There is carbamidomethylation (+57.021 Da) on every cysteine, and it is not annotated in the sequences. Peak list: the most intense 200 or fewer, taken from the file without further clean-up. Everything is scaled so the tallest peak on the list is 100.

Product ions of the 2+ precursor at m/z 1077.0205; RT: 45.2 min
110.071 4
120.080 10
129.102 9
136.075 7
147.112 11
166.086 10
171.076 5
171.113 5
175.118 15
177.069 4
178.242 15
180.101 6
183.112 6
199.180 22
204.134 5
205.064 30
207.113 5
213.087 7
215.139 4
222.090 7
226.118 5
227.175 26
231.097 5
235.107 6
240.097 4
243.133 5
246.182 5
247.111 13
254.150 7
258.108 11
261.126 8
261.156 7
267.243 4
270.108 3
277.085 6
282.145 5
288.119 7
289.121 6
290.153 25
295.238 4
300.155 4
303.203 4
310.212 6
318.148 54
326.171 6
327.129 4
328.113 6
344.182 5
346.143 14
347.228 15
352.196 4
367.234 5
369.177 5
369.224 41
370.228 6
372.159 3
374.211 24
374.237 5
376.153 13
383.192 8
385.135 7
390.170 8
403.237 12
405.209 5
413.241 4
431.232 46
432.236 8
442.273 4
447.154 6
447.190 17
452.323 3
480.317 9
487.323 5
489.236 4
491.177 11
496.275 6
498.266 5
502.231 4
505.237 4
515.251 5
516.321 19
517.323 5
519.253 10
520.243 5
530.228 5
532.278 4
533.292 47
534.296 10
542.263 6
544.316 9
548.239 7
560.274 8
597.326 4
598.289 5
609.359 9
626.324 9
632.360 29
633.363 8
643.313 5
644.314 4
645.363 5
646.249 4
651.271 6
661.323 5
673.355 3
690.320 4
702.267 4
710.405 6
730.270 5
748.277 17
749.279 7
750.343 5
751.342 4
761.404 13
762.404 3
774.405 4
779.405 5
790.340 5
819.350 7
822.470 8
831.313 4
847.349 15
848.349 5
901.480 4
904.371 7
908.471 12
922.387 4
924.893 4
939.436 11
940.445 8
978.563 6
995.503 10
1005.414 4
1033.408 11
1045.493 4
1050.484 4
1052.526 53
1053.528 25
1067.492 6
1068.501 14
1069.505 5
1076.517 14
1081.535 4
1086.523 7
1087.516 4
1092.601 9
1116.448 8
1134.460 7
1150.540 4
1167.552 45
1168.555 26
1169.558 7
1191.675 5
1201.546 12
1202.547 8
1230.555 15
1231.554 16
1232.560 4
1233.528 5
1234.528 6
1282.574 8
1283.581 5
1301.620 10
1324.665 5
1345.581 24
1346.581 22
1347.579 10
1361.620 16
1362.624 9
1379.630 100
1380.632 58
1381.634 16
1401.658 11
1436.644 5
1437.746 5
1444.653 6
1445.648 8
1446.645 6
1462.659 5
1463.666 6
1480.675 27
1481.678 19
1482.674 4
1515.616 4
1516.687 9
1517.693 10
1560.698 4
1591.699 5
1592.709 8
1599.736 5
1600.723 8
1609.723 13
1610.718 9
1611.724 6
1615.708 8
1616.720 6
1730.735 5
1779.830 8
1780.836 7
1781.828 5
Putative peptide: LIM[Oxidation]GLETPDN[Deamidated]GSFEVGETVK, 0.99
Theoretical neutral mass: 2152.0246 Da
Mass error: +0.9 ppm
Intensity explained: 55%
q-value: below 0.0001
From protein: Energy-dependent translational throttle protein EttA (ettA, A0A246EX97)
Measured neutral mass: 2152.026 Da
Residues whose order the peaks leave open: G16-E17
Peak assignments: 1379.630 = y13, 1380.632 = y13 isotope, 318.148 = IM[Oxidation]G internal, 1052.526 = y10, 533.292 = y5, 431.232 = b4, 1167.552 = y11, 205.064 = M[Oxidation]G internal, 632.360 = y6, 1480.675 = y14, 227.175 = b2, 1168.555 = y11 isotope, 1053.528 = y10 isotope, 374.211 = b3, 199.180 = a2, 1481.678 = y14 isotope, 516.321 = a5, 447.190 = M[Oxidation]GLE internal, 1381.634 = y13 2nd isotope, 1361.620 = y13-H2O, 347.228 = y3, 1068.501 = p-NH3++, 1609.723 = y15, 761.404 = y7, 403.237 = a4, 908.471 = y8, 147.112 = y1, 534.296 = y5 isotope, 120.080 = immonium F, 995.503 = y9, 544.316 = b5, 480.317 = b5-CH4SO, 609.359 = b6-CH4SO, 1362.624 = y13-H2O isotope, 1610.718 = y15 isotope, 129.102 = y1-H2O, 1592.709 = y15-H2O isotope, 633.363 = y6 isotope, 1282.574 = y12, 1779.830 = y17, 261.126 = IM[Oxidation] internal, 432.236 = b4 isotope, 213.087 = PD internal, 1169.558 = y11 2nd isotope, 1780.836 = y17 isotope, 385.135 = PDN[Deamidated]G internal, 288.119 = GET internal, 1611.724 = y15 2nd isotope, 326.171 = LET-H2O internal, 310.212 = b3-CH4SO, 710.405 = b7-CH4SO, 1463.666 = y14-H2O isotope, 328.113 = PDN[Deamidated] internal, 235.107 = SF internal, 1591.699 = y15-H2O, 243.133 = LE internal, 517.323 = a5 isotope, 1781.828 = y17 2nd isotope, 1283.581 = y12 isotope, 207.113 = SF-CO internal, 1462.659 = y14-H2O, 645.363 = a6, 171.113 = GL internal, 344.182 = LET internal, 231.097 = ET internal, 246.182 = y2, 367.234 = b4-CH4SO, 282.145 = GLE-H2O internal, 215.139 = LE-CO internal, 1482.674 = y14 2nd isotope, 177.069 = M[Oxidation]G-CO internal, 774.405 = b7, 300.155 = GLE internal, 690.320 = y13++, 270.108 = GET-H2O internal, 673.355 = b6, 762.404 = y7 isotope

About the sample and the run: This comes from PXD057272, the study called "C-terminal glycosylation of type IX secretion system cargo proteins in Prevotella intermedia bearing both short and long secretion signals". The specimen is from Prevotella intermedia ATCC 25611 = DSM 20706. Sample details: strain: ATCC 25611; medium: brain-heart infusion and tryptic soy broth with hemin, vitamin K and cysteine; time: 24 h growth. Digestion was done with trypsin. The peptides were measured on Orbitrap Fusion Lumos.